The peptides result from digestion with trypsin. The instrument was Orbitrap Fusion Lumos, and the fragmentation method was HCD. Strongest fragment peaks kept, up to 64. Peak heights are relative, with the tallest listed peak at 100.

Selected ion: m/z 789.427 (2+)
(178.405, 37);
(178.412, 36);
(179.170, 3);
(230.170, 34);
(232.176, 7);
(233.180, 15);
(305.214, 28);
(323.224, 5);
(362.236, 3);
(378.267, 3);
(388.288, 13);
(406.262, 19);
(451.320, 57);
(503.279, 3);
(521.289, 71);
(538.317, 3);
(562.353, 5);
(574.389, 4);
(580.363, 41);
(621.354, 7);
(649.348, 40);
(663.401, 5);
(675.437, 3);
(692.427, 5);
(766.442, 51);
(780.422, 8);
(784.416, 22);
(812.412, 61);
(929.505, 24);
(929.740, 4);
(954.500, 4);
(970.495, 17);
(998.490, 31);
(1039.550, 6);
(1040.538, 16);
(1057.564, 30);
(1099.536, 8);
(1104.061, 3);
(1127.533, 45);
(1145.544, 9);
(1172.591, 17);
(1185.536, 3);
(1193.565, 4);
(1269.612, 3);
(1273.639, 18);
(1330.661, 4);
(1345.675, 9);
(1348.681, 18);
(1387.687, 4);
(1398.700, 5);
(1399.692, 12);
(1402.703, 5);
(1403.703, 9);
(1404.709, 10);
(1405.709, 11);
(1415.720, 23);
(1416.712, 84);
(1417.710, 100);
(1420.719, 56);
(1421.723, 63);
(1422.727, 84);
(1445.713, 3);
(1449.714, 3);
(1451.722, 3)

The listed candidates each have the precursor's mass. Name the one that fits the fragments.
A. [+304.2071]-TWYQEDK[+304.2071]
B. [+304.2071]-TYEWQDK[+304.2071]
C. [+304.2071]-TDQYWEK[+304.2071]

It is C, [+304.2071]-TDQYWEK[+304.2071]. Matched b and y ion counts: 4 for A, 4 for B and 12 for C.

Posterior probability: 0.99
Assigned peaks: {"y1 +K[+304.2071]": 451.320, "y2 +E": 580.363, "y3 +W": 766.442, "y4 +Y": 929.505, "y5 +Q": 1057.564, "y6 +D": 1172.591, "b1 +[+304.2071]-T": 406.262, "b2 +D": 521.289, "b3 +Q": 649.348, "b4 +Y": 812.412, "b5 +W": 998.490, "b6 +E": 1127.533, "y2-H2O": 562.353, "y5-H2O": 1039.550, "y5-NH3": 1040.538, "b2-H2O": 503.279, "a1": 378.267, "a3": 621.354, "a4": 784.416, "a5": 970.495, "a6": 1099.536, "p-H2O 2+": 780.422, "tag ion": 305.214}